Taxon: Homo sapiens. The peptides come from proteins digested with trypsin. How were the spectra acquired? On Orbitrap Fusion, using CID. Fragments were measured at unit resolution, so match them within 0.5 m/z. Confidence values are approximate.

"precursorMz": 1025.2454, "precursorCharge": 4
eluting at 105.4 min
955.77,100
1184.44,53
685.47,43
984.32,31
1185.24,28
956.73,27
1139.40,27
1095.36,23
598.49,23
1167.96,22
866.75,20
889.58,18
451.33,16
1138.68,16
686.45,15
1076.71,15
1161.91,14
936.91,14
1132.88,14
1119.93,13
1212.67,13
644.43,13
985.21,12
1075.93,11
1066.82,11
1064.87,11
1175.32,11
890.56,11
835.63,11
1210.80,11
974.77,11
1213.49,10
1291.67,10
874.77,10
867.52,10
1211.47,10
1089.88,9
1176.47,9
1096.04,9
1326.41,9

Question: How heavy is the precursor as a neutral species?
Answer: By the relation M = (m/z − 1.00728) × 4, M is 4096.952 Da.

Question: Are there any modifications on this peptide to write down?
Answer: Yep: a TMTpro tag on the N-terminus, a TMTpro tag on K11 and a TMTpro tag on K29.

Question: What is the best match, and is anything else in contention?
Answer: (tmtpro)-QEEEQDLDGEK(tmtpro)GPSSEGPEEEDGEGFSFK(tmtpro) 99%

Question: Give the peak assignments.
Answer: 955.77 = b11++ | 1184.44 = b16++ | 685.47 = y3+ | 984.32 = b12++ | 1095.36 = y18++ | 598.49 = y2+ | 866.75 = y13++ | 889.58 = y5+ | 451.33 = y1+ | 686.45 = y3+ M+1 | 1119.93 = b15++ | 1212.67 = b17++ | 1066.82 = y17++ | 1175.32 = b16-H2O++ | 890.56 = y5+ M+1 | 974.77 = y15++ | 1291.67 = b8+ | 874.77 = y19+++

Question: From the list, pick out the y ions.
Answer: y1, y2, y3, y5, y13, y15, y17, y18 and y19.

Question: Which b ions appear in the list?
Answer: b8, b11, b12, b15, b16 and b17.

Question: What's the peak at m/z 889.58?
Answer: mz=889.58; ion=y5+; description=the last 5 residues (GFSFK), charge 1+

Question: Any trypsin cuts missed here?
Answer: 1, located after K11.